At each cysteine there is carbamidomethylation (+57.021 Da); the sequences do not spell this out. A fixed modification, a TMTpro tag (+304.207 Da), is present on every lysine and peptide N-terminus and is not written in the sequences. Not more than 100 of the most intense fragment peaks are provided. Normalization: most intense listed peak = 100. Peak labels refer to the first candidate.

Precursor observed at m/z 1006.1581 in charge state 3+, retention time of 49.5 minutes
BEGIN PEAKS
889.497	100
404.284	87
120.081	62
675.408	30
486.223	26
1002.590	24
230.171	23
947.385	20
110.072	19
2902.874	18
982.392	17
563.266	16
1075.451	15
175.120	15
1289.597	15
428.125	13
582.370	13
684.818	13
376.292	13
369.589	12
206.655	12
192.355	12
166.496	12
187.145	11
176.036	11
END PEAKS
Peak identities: {"b6": 889.497, "b1": 404.284, "imm. F": 120.081, "b4": 675.408, "int PSSVD": 486.223, "b7": 1002.590, "y7": 947.385, "imm. H": 110.072, "y4": 563.266, "y8": 1075.451, "y1": 175.120, "y10": 1289.597, "a1": 376.292}
Peptide call: VPSSVDIFTAYNETLQCSHECVR
Chance of being right: 90%
Matched intensity: 72%; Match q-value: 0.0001; Taxon: Mus musculus; Observed mass: 3015.452 Da

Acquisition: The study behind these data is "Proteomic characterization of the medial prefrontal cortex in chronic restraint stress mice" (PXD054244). Sample origin: Mus musculus. Cleavage enzyme: trypsin. Acquired on Orbitrap Fusion Lumos.